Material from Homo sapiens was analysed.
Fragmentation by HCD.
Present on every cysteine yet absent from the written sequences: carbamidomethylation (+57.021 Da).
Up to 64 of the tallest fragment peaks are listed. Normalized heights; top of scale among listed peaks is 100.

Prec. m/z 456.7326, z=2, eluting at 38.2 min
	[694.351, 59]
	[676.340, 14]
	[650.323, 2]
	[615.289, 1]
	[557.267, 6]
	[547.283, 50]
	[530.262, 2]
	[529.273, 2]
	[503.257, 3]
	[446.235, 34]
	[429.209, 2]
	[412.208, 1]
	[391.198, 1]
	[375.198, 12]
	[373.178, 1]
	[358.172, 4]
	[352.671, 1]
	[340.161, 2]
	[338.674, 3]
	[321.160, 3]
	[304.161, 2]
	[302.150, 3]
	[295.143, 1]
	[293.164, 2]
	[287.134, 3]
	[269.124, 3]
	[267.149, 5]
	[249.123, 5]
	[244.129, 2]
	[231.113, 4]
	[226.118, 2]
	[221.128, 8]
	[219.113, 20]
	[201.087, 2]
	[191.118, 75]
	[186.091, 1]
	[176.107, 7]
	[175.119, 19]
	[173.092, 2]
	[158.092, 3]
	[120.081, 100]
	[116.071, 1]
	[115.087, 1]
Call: AFFTAAER (prob. 99%)
Calculated mass: 911.4501 Da
Share of listed intensity explained: 92%
Bond coverage: 6 of 7
Protein: Protein kinase C and casein kinase substrate in neurons protein 3 (PACSIN3, Q9UKS6)
Protein positions: 83-90
Taxon: Homo sapiens
Neutral mass: 911.451 Da
Peak annotations:
F immonium	120.081
y_1-NH3	158.092
int(TA)	173.092
y_1	175.119
a_2	191.118
int(AE)	201.087
b_2	219.113
int(FT-CO)	221.128
int(TAA-H2O)	226.118
int(FT-H2O)	231.113
int(TAA)	244.129
int(FT)	249.123
int(FF-CO)	267.149
y_2-NH3	287.134
int(FF)	295.143
y_2	304.161
y_6-H2O^2	338.674
y_3-NH3	358.172
y_3	375.198
int(FTAA)	391.198
y_7-H2O^2	412.208
y_4-NH3	429.209
y_4	446.235
y_5-H2O	529.273
y_5-NH3	530.262
y_5	547.283
y_6-H2O	676.340
y_6	694.351